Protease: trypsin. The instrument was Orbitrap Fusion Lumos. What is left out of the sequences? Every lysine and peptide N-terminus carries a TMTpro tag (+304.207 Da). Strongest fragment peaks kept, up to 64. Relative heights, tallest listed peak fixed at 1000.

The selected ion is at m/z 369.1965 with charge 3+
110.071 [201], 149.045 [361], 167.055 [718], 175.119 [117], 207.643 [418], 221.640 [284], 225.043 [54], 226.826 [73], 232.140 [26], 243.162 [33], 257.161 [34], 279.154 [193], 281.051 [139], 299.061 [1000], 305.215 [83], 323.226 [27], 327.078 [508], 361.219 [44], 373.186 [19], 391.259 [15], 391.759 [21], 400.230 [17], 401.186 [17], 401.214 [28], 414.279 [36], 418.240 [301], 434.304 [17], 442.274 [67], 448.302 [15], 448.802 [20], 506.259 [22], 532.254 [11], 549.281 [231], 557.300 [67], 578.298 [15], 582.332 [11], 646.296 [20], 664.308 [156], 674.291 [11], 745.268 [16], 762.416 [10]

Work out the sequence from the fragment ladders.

The precursor ion (m/z 369.1965, charge 3+) has a neutral mass of 1104.568 Da.

y series | from C-terminus | start H2O + H+ (19.018):
y1 175.119: +156.101 = R
y3 361.219: +186.100 = possibly S + V
y4 418.240: +57.021 = G
y5 549.281: +131.041 = M
y6 664.308: +115.027 = D
MH+ - last y ion: 441.27 = H with the terminal +304.21

The b series goes from the N-terminus, and its starting value is a proton (1.007):
b1 442.274: +441.267 = H with the terminal +304.21
b2 557.300: +115.026 = D

Result: HDMG{186.100}R, incomplete where a mass is shown.

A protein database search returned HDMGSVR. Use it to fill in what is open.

- SV: calculated 186.100, observed 186.100
Peptide mass: 1104.567 Da (calculated).

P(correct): 0.99
Explained peaks: y1 at 175.119; y3 at 361.219; y4 at 418.240; y5 at 549.281; y6 at 664.308; b1 at 442.274; b1++ at 221.640; b2 at 557.300; b2++ at 279.154; b4++ at 373.186; y2-NH3 at 257.161; y4-H2O at 400.230; y4-NH3 at 401.214; y5-NH3 at 532.254; y6-H2O at 646.296; a1 at 414.279; immonium H at 110.071; whole tag at 305.215